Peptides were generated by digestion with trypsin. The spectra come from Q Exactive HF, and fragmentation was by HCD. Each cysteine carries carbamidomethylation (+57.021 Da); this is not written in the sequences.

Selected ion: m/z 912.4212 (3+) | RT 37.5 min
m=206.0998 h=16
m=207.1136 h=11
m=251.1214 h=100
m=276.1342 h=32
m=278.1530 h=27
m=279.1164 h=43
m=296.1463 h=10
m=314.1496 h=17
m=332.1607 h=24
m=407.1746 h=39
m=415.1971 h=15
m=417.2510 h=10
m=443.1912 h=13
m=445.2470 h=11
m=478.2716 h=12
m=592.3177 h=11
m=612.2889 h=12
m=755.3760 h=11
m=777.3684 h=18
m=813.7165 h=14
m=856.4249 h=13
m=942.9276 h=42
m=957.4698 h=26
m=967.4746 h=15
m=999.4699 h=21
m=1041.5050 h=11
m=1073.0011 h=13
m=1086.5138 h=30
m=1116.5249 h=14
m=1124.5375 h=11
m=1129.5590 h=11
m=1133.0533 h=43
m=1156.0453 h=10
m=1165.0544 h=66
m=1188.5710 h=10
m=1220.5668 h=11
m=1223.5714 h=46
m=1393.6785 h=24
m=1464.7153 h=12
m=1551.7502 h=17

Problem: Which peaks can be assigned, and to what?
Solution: y2 +MK 278.1530, y4 +SI 478.2716, y5 +N 592.3177, y6 +Y 755.3760, y7 +T 856.4249, y8 +T 957.4698, y9 +E 1086.5138, y10 +H 1223.5714, y10(2+) 612.2889, y12 +GI 1393.6785, y13 +A 1464.7153, y14 +S 1551.7502, y17(2+) +GM(ox)E 942.9276, y18(2+) +L 999.4699, y19(2+) +F 1073.0011, y20(2+) +S 1116.5249, y21(2+) +P 1165.0544, b2 +MF 279.1164, b3 +Q 407.1746, y18-CH4SO(2+) 967.4746, y21-CH4SO(2+) 1133.0533, y21-H2O(2+) 1156.0453, a2 251.1214, internal FQ 276.1342, internal PSF-H2O 314.1496, internal PSF 332.1607, internal PSFL 445.2470

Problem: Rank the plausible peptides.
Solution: MFQPSFLGM(ox)ESAGIHETTYNSIMK
P(correct): 99%
Other possibilities: none close

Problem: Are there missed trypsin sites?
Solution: No.

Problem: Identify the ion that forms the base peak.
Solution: m/z 251.1214, ion a2, the first 2 residues (MF), charge 1+, minus CO.